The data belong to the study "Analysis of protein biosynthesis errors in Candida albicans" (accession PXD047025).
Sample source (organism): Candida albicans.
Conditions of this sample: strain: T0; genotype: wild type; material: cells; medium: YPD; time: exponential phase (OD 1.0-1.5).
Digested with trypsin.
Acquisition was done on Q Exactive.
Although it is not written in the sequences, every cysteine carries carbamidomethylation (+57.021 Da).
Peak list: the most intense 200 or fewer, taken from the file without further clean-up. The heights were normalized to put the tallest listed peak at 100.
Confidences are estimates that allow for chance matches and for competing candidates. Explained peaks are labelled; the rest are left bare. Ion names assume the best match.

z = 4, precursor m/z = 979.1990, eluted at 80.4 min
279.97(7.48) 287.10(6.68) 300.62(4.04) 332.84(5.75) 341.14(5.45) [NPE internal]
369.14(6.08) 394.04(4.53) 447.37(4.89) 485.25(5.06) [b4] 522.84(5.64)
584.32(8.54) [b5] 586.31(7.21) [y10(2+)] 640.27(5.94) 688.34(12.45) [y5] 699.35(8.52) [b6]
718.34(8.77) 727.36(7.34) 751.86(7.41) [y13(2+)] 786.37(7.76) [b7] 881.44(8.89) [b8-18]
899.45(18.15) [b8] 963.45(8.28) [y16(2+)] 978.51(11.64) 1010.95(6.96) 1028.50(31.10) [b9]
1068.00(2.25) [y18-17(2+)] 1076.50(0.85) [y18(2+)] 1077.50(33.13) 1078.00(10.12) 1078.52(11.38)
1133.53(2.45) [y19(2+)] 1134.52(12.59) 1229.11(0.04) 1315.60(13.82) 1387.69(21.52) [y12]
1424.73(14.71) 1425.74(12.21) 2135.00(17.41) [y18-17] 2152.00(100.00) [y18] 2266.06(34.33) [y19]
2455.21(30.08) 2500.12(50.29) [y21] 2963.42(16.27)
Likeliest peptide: HTVFVDSIEEQESFNPEEFFDTDAALLDNRENR
Probability: 0.90
PTMs: none
Error: -1.2 ppm
Intensity explained: 60%
Bonds covered: 14 of 32
Taxon: Candida albicans